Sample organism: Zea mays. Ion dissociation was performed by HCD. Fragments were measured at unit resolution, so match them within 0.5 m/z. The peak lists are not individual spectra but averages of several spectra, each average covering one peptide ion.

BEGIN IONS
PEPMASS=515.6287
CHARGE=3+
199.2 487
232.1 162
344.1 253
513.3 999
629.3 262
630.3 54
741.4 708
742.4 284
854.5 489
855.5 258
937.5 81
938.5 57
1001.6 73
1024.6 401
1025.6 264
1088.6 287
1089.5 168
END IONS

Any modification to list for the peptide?
Yes (oxidation on M6).

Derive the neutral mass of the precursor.
1543.864 Da; that is (m/z − 1.00728) times 3.

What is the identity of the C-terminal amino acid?
Arginine, R.

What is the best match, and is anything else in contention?
TELISM(+15.99)LLDLKPR [0.99]

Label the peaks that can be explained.
mz,ion
513.3,y4
741.4,y6
854.5,y7
1001.6,y8
1088.6,y9
344.1,b3
629.3,b11-NH3^2+
742.4,y6 M+1
855.5,y7 M+1
1089.5,y9 M+1

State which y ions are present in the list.
y4, y6, y7, y8 and y9.

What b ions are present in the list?
b3.

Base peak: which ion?
Identity of m/z 513.3: y4 - the last 4 residues (LKPR), charge 1+.